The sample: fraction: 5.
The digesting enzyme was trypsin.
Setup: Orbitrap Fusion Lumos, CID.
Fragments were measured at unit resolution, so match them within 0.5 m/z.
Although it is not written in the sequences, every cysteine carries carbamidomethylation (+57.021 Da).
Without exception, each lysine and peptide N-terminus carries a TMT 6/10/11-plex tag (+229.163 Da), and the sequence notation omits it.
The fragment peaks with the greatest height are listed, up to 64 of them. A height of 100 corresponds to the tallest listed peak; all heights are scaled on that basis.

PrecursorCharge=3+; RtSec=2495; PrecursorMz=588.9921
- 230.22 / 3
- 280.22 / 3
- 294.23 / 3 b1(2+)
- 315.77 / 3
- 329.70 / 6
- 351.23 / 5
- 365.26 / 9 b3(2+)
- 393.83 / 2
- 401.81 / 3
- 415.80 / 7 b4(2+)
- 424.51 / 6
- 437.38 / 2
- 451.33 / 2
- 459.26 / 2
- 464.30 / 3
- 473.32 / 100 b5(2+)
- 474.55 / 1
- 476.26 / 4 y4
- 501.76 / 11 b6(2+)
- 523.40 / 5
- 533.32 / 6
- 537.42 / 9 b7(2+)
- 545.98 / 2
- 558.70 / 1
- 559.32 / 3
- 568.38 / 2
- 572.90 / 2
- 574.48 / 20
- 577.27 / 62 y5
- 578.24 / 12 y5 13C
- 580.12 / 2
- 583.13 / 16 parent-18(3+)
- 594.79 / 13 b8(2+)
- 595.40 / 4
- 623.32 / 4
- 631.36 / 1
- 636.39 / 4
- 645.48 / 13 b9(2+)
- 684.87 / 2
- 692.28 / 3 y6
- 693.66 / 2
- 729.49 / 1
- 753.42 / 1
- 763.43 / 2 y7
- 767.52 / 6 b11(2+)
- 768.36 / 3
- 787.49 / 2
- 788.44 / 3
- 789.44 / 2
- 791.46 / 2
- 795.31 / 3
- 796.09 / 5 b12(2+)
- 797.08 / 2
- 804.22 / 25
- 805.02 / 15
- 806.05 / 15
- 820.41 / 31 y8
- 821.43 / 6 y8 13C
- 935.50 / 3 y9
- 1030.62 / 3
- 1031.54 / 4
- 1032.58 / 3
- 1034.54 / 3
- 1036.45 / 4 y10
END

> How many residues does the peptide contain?
Residue count: 13.

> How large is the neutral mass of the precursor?
The expression (m/z − 1.00728) × 3 evaluates to 1763.954 Da.

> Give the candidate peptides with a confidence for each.
KAATDGADTPFGR, probability 0.99

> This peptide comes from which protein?
RelA-associated inhibitor (PPP1R13L, Q8WUF5), residues 87 to 99.

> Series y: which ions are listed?
y4, y5, y6, y7, y8, y9 and y10.

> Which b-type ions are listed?
b1, b3, b4, b5, b6, b7, b8, b9, b11 and b12.